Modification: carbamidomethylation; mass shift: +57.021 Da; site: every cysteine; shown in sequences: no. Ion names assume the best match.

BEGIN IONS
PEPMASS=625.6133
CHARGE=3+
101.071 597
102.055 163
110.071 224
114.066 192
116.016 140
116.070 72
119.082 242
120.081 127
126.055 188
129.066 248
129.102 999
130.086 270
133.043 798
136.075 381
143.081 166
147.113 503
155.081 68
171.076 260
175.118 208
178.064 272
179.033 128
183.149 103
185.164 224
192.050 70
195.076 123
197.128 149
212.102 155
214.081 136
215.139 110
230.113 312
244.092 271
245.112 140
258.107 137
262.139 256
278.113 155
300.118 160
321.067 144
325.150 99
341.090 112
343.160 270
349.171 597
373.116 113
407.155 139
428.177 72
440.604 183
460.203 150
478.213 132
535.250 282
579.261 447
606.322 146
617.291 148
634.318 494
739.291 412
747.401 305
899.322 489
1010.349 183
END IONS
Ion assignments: {"129.102": "y1-H2O+", "133.043": "imm(C(cam))", "101.071": "imm(Q)", "349.171": "y3+", "147.113": "y1+", "634.318": "b5+", "899.322": "y7+", "579.261": "y5+", "739.291": "y6+", "136.075": "imm(Y)", "747.401": "b6+", "535.250": "b4+", "130.086": "y1-NH3+", "343.160": "internal NEV", "262.139": "y2+", "1010.349": "y8-NH3+", "102.055": "imm(E)", "460.203": "y4-H2O+", "617.291": "b5-NH3+", "606.322": "a5+", "245.112": "y2-NH3+", "407.155": "internal YNE", "478.213": "y4+", "325.150": "internal NEV-H2O"}
Assignment: KYNEVLTQCCTESDK
Assignment confidence: confident
PTMs: only the fixed ones
Theoretical neutral mass: 1873.8186 Da
Backbone bonds with an ion: 10 of 14
Protein: Albumin (Alb, P02770)
Protein positions: 184-198
Peptide ends: one end was not made by the enzyme
Stretches of unproven order: K1-E4, T7-Q8

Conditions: The analysed material came from Rattus norvegicus. Experimental condition: method: nanoLC-MS/MS, data-dependent acquisition, label-free. Proteins were cut into peptides with trypsin.